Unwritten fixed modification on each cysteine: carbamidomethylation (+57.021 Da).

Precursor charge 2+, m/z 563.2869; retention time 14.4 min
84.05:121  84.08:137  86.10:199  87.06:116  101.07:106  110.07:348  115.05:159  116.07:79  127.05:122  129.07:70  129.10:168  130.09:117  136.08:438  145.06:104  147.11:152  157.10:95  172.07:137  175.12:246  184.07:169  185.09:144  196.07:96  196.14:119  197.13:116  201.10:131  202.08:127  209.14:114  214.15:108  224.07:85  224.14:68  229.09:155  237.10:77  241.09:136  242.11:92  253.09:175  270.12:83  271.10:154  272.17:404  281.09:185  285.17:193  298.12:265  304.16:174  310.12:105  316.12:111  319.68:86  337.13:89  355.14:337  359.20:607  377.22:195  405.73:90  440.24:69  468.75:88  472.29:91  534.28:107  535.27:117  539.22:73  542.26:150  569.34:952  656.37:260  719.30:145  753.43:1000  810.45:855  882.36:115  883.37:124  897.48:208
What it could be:
1. GGGGSGPSPISPR	99%
PTMs: none | Formula: C46H76N16O17 | Backbone bonds with an ion: 11 of 12 | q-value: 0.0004 | Measured neutral mass: 1124.559 Da
Marked peaks:
84.05:121 [unknown]  84.08:137 [unknown]  86.10:199 [Imm-L/I]  87.06:116 [a2+]  101.07:106 [unknown]  110.07:348 [unknown]  115.05:159 [b2+]  116.07:79 [unknown]  127.05:122 [int(GS-H2O)]  129.07:70 [unknown]  129.10:168 [unknown]  130.09:117 [unknown]  136.08:438 [unknown]  145.06:104 [int(GS)]  147.11:152 [unknown]  157.10:95 [int(PS-CO)]  172.07:137 [b3+]  175.12:246 [y1+]  184.07:169 [int(GGS-H2O)]  185.09:144 [int(PS)]  196.07:96 [unknown]  196.14:119 [unknown]  197.13:116 [unknown]  201.10:131 [a4+]  202.08:127 [int(GGS)]  209.14:114 [unknown]  214.15:108 [unknown]  224.07:85 [unknown]  224.14:68 [unknown]  229.09:155 [b4+]  237.10:77 [unknown]  241.09:136 [unknown]  242.11:92 [int(SGP)]  253.09:175 [unknown]  270.12:83 [unknown]  271.10:154 [unknown]  272.17:404 [y2+]  281.09:185 [unknown]  285.17:193 [unknown]  298.12:265 [b5-H2O+]  304.16:174 [unknown]  310.12:105 [unknown]  316.12:111 [b5+]  319.68:86 [y6-H2O++]  337.13:89 [unknown]  355.14:337 [b6-H2O+]  359.20:607 [y3+]  377.22:195 [y7++]  405.73:90 [y8++]  440.24:69 [y9-H2O++]  468.75:88 [y10-H2O++]  472.29:91 [y4+]  534.28:107 [unknown]  535.27:117 [unknown]  539.22:73 [b8-H2O+]  542.26:150 [unknown]  569.34:952 [y5+]  656.37:260 [y6+]  719.30:145 [unknown]  753.43:1000 [y7+]  810.45:855 [y8+]  882.36:115 [unknown]  883.37:124 [unknown]  897.48:208 [y9+]

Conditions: Digestion protease: trypsin. The method of fragmentation was HCD.